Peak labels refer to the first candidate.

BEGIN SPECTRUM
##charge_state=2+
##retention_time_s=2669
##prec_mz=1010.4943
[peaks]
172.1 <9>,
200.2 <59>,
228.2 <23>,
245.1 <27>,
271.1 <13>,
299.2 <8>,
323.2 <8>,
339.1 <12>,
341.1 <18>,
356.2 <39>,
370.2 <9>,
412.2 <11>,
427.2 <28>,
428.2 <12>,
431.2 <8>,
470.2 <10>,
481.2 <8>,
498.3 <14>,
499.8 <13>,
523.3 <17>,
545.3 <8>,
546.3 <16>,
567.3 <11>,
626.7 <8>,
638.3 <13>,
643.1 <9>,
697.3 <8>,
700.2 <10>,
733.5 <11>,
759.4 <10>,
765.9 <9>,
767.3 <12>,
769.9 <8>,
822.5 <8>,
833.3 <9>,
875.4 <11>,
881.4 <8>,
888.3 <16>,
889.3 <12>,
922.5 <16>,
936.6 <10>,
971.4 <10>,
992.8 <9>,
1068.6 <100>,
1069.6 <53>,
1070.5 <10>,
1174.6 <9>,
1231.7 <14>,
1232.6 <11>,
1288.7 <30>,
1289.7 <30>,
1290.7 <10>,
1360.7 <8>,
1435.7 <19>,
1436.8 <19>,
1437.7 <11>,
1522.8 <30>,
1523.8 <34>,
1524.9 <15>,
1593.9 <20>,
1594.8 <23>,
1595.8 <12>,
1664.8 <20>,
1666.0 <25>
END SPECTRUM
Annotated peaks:
523.3 → y4+
638.3 → y5+
971.4 → y8+
1068.6 → y9+
1231.7 → y10+
1288.7 → y11+
1435.7 → y12+
1522.8 → y13+
1593.9 → y14+
1664.8 → y15+
228.2 → b2+
356.2 → b3+
427.2 → b4+
498.3 → b5+
339.1 → b3-NH3+
481.2 → b5-NH3+
567.3 → b6-H2O+
200.2 → a2+
1069.6 → y9+ isotope
1232.6 → y10+ isotope
1289.7 → y11+ isotope
1436.8 → y12+ isotope
1523.8 → y13+ isotope
1594.8 → y14+ isotope
1666.0 → y15+ isotope
Candidate: NIQAASFGYPGFEDTFKK - high
Elemental formula: C94H134N22O28
Bonds covered: 11 of 17
From protein: Extracellular solute-binding protein family 1 (Ccel_0145, B8I4H9)
Position in protein: 435-452
Protein's organism: Ruminiclostridium cellulolyticum

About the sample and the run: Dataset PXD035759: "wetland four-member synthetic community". Conditions of this sample: organism: Ruminiclostridium cellulolyticum + Desulfovibrio vulgaris + Methanospirillum hungatei + Methanosaeta concilii; strain: H10 + Hildenborough + JF-1 + GP6; material: cells (quad-culture cell pellet); medium: modified VM medium with 10 g/L cellulose. The peptides result from digestion with trypsin. Fragmentation by HCD; spectra measured on LTQ Orbitrap Elite. Low-resolution MS/MS; allow 0.5 m/z on fragment masses.